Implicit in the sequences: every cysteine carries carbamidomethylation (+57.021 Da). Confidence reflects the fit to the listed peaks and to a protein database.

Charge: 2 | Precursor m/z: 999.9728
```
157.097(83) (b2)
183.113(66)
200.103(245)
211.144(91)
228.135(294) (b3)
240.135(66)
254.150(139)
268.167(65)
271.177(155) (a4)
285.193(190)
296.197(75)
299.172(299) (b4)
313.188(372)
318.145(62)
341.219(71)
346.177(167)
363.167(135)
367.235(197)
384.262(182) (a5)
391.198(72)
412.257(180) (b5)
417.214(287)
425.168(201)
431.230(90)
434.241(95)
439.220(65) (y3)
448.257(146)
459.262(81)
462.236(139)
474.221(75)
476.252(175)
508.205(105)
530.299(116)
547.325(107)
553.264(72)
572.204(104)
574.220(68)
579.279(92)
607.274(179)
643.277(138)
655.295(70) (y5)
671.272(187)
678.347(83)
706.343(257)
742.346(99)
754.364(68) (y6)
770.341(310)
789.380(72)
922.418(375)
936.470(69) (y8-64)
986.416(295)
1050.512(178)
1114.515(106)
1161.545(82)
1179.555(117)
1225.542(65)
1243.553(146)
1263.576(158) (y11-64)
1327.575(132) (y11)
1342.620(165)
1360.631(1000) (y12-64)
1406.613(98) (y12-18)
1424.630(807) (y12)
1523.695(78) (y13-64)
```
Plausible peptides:
1. VGAALYPPDDM[Oxidation]VVTDKEY | 99%
Modified residues: oxidation on M11 | Molecular formula: C89H135N19O31S | Theoretical neutral mass: 1997.9292 Da | Precursor error: +0.9 ppm | Explained intensity: 35% | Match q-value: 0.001 | Organism: Caenorhabditis elegans | Observed mass: 1997.931 Da

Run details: The origin of the sample is Caenorhabditis elegans. Conditions of this sample: strain: syp-4::ha(ie29); gfp::cosa-1(meIs8); genotype: HA-tagged SYP-4, GFP-tagged COSA-1; material: meiotic nuclei from germline; time: young adult (48 hours after L1); medium: peptone-enriched nematode growth medium with E. coli OP50; treatment: bait: anti-HA antibody (SYP-4::HA); extract: anti-HA immunoprecipitation, in-gel digestion. The protein sample was treated with chymotrypsin for digestion.